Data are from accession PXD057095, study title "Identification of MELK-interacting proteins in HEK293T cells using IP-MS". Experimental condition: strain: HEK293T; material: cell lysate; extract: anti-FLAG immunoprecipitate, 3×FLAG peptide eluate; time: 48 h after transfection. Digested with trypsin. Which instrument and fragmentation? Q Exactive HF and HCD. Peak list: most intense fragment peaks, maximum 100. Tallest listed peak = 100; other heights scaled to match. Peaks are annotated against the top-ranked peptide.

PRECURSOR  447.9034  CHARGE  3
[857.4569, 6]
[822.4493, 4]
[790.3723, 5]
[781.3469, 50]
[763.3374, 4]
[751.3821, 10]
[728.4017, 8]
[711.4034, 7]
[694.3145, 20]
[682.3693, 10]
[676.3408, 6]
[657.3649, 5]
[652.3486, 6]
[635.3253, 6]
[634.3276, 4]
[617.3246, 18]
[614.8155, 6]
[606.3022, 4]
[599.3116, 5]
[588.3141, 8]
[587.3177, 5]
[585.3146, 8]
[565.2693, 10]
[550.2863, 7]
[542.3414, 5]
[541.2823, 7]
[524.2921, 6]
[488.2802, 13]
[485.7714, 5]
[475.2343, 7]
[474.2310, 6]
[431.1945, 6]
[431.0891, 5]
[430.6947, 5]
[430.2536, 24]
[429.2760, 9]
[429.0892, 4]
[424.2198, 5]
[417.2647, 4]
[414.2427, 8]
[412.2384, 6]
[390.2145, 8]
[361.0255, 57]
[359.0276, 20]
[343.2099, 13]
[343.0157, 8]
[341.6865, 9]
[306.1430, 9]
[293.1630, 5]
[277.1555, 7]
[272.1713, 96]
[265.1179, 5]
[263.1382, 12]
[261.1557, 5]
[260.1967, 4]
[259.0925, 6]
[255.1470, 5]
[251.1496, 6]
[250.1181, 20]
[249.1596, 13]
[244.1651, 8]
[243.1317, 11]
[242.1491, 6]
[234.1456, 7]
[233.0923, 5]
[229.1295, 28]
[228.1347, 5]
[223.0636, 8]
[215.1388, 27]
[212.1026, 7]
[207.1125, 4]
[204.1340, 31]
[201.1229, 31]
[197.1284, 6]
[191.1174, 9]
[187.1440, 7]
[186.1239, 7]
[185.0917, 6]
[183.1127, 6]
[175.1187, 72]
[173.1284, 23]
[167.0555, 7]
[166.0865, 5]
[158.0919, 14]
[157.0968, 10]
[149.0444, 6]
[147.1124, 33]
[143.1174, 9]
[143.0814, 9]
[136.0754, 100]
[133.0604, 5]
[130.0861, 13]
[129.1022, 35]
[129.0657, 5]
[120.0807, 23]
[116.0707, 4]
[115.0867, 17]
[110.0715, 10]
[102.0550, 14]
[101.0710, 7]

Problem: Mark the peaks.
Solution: 175.1187 [y1] | 343.2099 [y3] | 414.2427 [y4] | 542.3414 [y5] | 657.3649 [y6] | 728.4017 [y7] | 857.4569 [y8] | 485.7714 [y9^2] | 550.2863 [y10^2] | 614.8155 [y11^2] | 243.1317 [b2] | 158.0919 [y1-NH3] | 229.1295 [y2-NH3] | 541.2823 [y10-H2O^2] | 606.3022 [y11-NH3^2] | 215.1388 [a2] | 102.0550 [E immonium]

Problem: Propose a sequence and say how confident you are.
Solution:
  LEEIEADKAPAR [near certain]

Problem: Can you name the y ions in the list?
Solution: y1, y3, y4, y5, y6, y7, y8, y9, y10 and y11.